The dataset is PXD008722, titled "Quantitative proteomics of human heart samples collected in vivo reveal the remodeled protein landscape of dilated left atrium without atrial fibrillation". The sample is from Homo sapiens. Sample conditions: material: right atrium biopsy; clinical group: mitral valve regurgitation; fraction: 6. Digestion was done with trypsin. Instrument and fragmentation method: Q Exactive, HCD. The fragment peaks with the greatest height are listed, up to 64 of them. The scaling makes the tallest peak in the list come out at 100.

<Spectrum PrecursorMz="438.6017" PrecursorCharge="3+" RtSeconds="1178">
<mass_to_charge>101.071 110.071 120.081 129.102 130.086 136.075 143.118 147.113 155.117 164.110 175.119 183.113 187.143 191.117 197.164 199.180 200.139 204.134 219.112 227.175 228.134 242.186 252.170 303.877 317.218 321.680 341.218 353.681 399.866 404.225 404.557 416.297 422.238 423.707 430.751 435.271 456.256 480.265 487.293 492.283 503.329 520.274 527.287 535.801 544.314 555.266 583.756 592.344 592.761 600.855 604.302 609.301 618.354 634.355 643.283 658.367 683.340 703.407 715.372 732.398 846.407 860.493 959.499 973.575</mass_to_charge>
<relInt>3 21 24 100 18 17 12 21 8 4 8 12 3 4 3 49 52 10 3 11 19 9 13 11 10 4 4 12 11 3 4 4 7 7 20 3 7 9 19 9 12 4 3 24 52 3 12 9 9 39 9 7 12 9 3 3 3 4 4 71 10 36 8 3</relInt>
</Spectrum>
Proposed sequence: LLNLKNDSLRK (99%)
Mods: none
Molecular formula: C57H104N18O17
Precursor error: +0.4 ppm
Share of listed intensity explained: 66%
Protein's organism: Homo sapiens
Peaks accounted for: 147.113 = y1; 416.297 = y3; 503.329 = y4; 252.170 = y4++; 618.354 = y5; 732.398 = y6; 860.493 = y7; 430.751 = y7++; 973.575 = y8; 487.293 = y8++; 544.314 = y9++; 600.855 = y10++; 227.175 = b2; 341.218 = b3; 129.102 = y1-H2O; 130.086 = y1-NH3; 200.139 = y3-NH3++; 715.372 = y6-NH3; 422.238 = y7-NH3++; 535.801 = y9-NH3++; 592.344 = y10-NH3++; 199.180 = a2; 228.134 = int. LN; 242.186 = int. LK